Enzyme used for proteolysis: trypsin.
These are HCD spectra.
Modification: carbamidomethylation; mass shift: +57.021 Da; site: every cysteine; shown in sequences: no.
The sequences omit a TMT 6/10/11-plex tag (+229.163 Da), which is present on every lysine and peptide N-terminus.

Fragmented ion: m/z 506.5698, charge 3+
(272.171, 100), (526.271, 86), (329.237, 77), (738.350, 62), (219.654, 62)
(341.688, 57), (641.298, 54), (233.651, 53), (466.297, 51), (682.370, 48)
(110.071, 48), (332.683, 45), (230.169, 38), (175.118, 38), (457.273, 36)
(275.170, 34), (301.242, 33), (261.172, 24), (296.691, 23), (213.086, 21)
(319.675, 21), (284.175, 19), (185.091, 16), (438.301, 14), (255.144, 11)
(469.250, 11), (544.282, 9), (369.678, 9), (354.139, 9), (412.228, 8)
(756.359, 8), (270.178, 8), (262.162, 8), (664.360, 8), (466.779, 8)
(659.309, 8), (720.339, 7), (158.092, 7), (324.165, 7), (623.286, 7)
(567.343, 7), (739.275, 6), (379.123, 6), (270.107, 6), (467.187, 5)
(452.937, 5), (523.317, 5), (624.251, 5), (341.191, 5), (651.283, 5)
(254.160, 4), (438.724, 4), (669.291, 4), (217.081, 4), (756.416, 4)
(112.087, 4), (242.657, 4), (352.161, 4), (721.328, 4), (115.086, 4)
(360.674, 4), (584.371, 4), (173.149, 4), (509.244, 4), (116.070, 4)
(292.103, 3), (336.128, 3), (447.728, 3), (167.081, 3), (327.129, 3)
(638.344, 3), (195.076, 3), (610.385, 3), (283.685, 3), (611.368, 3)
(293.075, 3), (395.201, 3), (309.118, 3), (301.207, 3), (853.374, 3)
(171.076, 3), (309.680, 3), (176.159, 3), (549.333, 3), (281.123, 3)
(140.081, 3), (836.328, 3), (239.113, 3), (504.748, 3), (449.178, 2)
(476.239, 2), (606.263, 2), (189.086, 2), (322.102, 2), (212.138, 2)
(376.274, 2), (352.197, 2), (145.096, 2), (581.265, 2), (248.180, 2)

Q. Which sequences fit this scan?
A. VHTDPDGGAS[+79.9663]PR
Confidence: near certain, 99%
Close rivals: none

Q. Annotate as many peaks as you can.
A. 110.071: immonium H; 112.087: immonium R-17; 158.092: y1-17; 175.118: y1; 185.091: DP-28 internal; 189.086: TD-28 internal; 213.086: DP internal; 217.081: TD internal; 230.169: whole tag; 233.651: b2(2+); 239.113: HT internal; 254.160: y2-18; 255.144: y2-17; 270.107: PDG internal; 272.171: y2; 275.170: b3-18(2+); 284.175: b3(2+); 301.242: a1; 327.129: PDGG internal; 329.237: b1; 332.683: b4-18(2+); 336.128: HTD-18 internal; 341.191: y3-98; 341.688: b4(2+); 354.139: HTD internal; 369.678: y8-98(2+); 412.228: y4-98; 438.301: a2; 438.724: b6-18(2+); 447.728: b6(2+); 466.297: b2; 469.250: y5-98; 476.239: b7(2+); 504.748: b8(2+); 526.271: y6-98; 549.333: b3-18; 567.343: b3; 624.251: y6; 641.298: y7-98; 664.360: b4-18; 682.370: b4; 738.350: y8-98; 739.275: y7; 836.328: y8; 853.374: y9-98